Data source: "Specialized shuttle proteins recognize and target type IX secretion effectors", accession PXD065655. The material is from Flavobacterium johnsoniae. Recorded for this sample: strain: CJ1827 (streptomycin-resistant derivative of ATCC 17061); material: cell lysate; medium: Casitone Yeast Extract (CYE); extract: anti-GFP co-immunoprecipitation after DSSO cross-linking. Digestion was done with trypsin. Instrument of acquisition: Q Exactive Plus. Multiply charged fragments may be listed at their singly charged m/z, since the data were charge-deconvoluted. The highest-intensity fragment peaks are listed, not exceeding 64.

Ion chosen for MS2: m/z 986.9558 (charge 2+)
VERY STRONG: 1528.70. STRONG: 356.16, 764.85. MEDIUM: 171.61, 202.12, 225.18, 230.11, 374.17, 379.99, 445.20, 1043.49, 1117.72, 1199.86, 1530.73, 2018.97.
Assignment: (+57.02)-TASGAPGPAYYQQQADYK
Probability: 35%
Peak assignments: {"1528.70": "y(13)", "764.85": "y(13)++", "230.11": "b(2) +(+57.02)-TA", "374.17": "b(4) +SG", "445.20": "b(5) +A", "356.16": "b(4)-H2O", "202.12": "a(2)"}